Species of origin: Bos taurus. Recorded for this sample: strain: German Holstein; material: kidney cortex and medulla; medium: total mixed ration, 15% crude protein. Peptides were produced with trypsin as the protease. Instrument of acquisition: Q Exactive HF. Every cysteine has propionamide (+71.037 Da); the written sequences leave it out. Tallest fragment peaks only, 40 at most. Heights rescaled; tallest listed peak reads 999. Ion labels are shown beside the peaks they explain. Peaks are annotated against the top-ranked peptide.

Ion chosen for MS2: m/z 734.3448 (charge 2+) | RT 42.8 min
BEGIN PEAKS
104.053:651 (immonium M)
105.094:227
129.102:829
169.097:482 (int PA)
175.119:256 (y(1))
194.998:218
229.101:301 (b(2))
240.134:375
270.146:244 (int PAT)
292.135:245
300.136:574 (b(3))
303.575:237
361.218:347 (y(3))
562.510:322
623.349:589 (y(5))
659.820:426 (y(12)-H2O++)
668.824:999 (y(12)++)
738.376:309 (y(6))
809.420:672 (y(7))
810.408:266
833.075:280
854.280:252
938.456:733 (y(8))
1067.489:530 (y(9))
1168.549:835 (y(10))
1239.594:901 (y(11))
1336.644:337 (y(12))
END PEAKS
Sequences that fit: {"MPATEEADYVVSR": 0.99}
Matched intensity: 74%
From protein: 5-phosphohydroxy-L-lysine phospho-lyase (PHYKPL, E1B8R9)
Protein's organism: Bos taurus
Observed mass: 1466.675 Da
Order taken from the database: Y9-V10, V11-S12